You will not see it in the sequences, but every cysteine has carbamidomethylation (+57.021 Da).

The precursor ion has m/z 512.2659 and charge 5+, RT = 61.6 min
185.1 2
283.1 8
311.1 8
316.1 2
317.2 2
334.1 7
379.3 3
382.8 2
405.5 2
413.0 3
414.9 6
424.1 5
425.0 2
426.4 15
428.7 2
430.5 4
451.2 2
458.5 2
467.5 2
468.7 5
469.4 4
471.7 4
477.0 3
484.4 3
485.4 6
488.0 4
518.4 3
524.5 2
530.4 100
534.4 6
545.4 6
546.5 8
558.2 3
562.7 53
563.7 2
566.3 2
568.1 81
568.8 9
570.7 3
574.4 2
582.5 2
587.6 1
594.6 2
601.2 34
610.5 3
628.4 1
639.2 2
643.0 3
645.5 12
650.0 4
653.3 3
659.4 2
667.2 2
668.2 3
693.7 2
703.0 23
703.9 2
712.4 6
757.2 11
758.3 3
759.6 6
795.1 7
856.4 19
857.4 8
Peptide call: FYIGEM[Oxidation]VLAIDSIHQLHYVHR [99%]
Modified residues: oxidation on M6 | Chemical formula: C118H177N31O31S | Error: -0.6 ppm | Explained intensity: 59% | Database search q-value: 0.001 | Precursor neutral mass: 2556.293 Da | Stretches of unproven order: F1-Y2, G4-M6, S12-H17, Y18-R21
Peaks accounted for: 283.1 [a2], 311.1 [b2], 424.1 [b3], 425.0 [b3 M+1], 530.4 [y13^3+], 568.1 [y14^3+], 574.4 [y4], 601.2 [y15^3+], 645.5 [y10^2+], 703.0 [y11^2+], 757.2 [b6], 758.3 [b6 M+1], 759.6 [y12^2+], 856.4 [b7], 857.4 [b7 M+1]

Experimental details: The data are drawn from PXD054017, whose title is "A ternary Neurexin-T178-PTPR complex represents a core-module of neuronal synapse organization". Organisms in this study: Mus musculus and Rattus norvegicus. Sample conditions: material: brain membrane fraction; genotype: NRX3 knockout; treatment: affinity purification with anti-NRX3; method: Orbitrap Elite, CID top10. Protease used: trypsin. Fragmentation used: CID. Fragment masses are of low resolution, good to about 0.5 m/z.